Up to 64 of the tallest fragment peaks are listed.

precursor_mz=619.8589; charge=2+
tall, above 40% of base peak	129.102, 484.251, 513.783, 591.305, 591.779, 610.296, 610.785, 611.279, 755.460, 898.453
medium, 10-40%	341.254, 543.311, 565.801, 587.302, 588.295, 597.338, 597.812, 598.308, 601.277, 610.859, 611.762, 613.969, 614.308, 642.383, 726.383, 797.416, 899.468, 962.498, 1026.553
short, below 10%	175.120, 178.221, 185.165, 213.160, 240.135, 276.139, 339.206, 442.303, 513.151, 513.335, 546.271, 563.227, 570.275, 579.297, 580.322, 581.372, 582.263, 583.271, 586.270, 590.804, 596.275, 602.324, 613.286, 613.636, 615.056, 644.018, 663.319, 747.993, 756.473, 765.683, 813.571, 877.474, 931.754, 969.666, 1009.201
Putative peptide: LVKTAELPPDR
Chance of being right: 99%
PTMs: none | Calculated monoisotopic mass: 1237.7030 Da | Share of listed intensity explained: 37% | Bonds covered: 7 of 10 | Measured neutral mass: 1237.703 Da
Assignments: 513.783 [y9++] | 484.251 [y4] | 898.453 [y8] | 755.460 [b7] | 610.859 [parent-H2O++] | 797.416 [y7] | 726.383 [y6] | 597.338 [y5] | 1026.553 [y9] | 642.383 [b6] | 341.254 [b3] | 175.120 [y1] | 442.303 [b4] | 213.160 [b2] | 513.335 [b5] | 185.165 [a2]

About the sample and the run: The sample: run type: standard. Which fragmentation method? HCD. Sample: chemically synthesised peptides.